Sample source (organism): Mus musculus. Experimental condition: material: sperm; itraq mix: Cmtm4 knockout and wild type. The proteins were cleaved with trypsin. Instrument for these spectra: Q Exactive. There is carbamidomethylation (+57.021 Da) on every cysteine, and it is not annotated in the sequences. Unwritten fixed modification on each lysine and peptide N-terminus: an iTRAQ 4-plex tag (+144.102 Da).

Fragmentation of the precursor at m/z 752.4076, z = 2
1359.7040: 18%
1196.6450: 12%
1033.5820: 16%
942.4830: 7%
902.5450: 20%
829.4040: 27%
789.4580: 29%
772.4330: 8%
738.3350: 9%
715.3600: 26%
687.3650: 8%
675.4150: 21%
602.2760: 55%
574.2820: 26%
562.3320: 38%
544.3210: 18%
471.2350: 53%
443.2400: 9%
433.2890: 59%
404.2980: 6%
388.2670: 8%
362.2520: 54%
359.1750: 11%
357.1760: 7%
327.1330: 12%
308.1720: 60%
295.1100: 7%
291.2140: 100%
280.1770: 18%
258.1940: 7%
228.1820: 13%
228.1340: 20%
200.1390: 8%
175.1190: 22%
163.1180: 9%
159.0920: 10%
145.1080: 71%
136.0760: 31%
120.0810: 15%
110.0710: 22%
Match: YYMLNIEAAK
Confidence: secure
Other possibilities: none in contention
Mods: only the fixed ones
Theoretical neutral mass: 1502.8047 Da
Precursor mass error: -2.7 ppm
Intensity explained: 84%
Backbone bonds with an ion: 9 of 9
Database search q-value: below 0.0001
Source protein: Sorting nexin-5 (Snx5, Q9D8U8)
Observed mass: 1502.801 Da
Annotation: y1 = 291.2140, tag ion = 145.1080, b1 = 308.1720, y3 = 433.2890, b3 = 602.2760, y2 = 362.2520, b2 = 471.2350, y4 = 562.3320, Imm-Y = 136.0760, y6 = 789.4580, b5 = 829.4040, a3 = 574.2820, b4 = 715.3600, y5 = 675.4150, y7 = 902.5450, internal-LN = 228.1340, a1 = 280.1770, y4-H2O = 544.3210, y8 = 1033.5820, y9 = 1196.6450, internal-MLN = 359.1750, a2 = 443.2400, a4 = 687.3650, internal-LN-CO = 200.1390, y6-NH3 = 772.4330, internal-NIE = 357.1760, b6 = 942.4830, internal-YM = 295.1100